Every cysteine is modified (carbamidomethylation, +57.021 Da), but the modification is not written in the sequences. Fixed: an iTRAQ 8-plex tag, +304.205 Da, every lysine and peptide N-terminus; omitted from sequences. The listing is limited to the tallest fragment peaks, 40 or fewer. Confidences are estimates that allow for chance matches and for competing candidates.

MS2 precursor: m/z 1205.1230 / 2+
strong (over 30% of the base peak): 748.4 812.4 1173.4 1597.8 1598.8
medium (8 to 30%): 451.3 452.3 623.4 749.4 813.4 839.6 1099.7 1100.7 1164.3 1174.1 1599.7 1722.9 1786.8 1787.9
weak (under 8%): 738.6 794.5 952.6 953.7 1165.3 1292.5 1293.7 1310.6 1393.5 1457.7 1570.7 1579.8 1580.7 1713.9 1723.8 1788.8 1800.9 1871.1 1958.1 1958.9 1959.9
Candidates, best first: {"M(ox)SASDPNSSIFLTDTAK": "near certain, 99%"}
Mods: oxidation on M1
Chemical formula: C89[13C]14H169N25[15N]2O36S
Share of listed intensity explained: 64%
Measured neutral mass: 2408.231 Da
Labelled peaks: y1 +K 451.3; y3 +TA 623.4; y4 +D 738.6; y5 +T 839.6; y6 +L 952.6; y7 +F 1099.7; y12 1597.8; y15 +ASD 1871.1; y16 +S 1958.1; b1 +M(ox) 452.3; b5 812.4; b10 1310.6; b11 +F 1457.7; b12 +L 1570.7; b14 +TD 1786.8; b16 +TA 1958.9; y12-H2O 1579.8; y12-NH3 1580.7; b5-H2O 794.5; b10-H2O 1292.5; b10-NH3 1293.7; b5 iso1 813.4; y6 iso1 953.7; y7 iso1 1100.7; y12 iso1 1598.8; b14 iso1 1787.9; b16 iso1 1959.9

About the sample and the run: Sample species: Rattus rattus. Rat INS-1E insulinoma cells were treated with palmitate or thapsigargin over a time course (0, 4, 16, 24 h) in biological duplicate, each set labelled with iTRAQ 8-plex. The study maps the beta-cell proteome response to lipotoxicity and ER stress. Sample conditions: material: INS-1E insulinoma cells; strain: INS-1E. Proteolytic enzyme: trypsin. The instrument in this experiment was LTQ Orbitrap Velos; ions were fragmented by CID. Expect fragment mass errors of up to 0.5 m/z.